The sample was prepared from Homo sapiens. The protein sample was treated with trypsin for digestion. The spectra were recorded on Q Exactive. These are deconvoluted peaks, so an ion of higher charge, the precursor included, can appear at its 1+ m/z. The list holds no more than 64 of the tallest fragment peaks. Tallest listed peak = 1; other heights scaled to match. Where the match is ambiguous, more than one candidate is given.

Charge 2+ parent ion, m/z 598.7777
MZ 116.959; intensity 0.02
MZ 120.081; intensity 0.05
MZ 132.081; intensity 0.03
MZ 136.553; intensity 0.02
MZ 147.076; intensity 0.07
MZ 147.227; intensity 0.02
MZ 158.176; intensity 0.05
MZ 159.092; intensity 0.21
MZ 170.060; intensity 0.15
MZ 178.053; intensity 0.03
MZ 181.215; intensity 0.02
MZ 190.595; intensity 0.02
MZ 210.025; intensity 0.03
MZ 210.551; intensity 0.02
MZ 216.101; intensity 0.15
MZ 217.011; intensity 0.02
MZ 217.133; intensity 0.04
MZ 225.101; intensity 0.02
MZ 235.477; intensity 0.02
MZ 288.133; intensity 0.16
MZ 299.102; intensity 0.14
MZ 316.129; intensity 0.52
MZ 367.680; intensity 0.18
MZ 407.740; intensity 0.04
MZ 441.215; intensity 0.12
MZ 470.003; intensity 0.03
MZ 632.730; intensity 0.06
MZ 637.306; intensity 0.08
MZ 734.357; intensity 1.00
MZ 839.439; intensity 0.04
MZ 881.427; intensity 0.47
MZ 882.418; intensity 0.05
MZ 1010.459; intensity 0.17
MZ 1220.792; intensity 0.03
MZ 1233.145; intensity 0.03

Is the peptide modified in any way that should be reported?
No, nothing to report.

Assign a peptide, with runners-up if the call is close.
- WEFPNFNSR 99%

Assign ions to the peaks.
y5 637.306
y6 734.357
y6(2+) 367.680
y7 881.427
y7(2+) 441.215
y8 1010.459
b2 316.129
a2 288.133
imm. F 120.081
imm. W 159.092

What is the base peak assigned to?
You are looking at y6 at m/z 734.357, which corresponds to the last 6 residues (PNFNSR), charge 1+.